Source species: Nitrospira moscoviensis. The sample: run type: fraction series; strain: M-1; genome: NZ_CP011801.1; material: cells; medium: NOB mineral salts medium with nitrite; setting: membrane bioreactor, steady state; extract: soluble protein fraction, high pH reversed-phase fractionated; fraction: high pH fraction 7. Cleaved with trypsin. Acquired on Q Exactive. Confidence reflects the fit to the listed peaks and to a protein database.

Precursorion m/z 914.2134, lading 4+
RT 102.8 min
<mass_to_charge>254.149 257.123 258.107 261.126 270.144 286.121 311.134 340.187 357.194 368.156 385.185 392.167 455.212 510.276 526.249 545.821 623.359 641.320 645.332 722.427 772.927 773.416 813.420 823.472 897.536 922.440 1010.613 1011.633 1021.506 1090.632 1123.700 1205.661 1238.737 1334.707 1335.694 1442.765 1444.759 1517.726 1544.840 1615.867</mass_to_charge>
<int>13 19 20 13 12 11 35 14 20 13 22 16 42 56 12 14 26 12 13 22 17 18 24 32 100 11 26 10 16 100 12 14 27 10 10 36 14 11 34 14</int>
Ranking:
1. EQAGQPAGLHPYDAVLM[+15.9949]MLAPLEDPGLTVLPTHR (prob. 0.50)
2. EQAGQPAGLHPYDAVLMM[+15.9949]LAPLEDPGLTVLPTHR (prob. 0.40)
The site of the modification is ambiguous.
Source protein: DUF1015 domain-containing protein (NITMOv2_3738, A0A0K2GH05); Protein positions: 236-269; Organism: Nitrospira moscoviensis; Measured neutral mass: 3652.824 Da
Marked peaks for the leading candidate:
mz,ion
510.276,y4
623.359,y5
722.427,y6
823.472,y7
1090.632,y10
545.821,y10(2+)
1205.661,y11
1334.707,y12
1544.840,y14
772.927,y14(2+)
1615.867,y15
258.107,b2
311.134,b3-18
368.156,b4-18
257.123,internal QAG
261.126,internal LM[+15.9949]
340.187,internal PLE
392.167,internal LM[+15.9949]M
455.212,internal PLED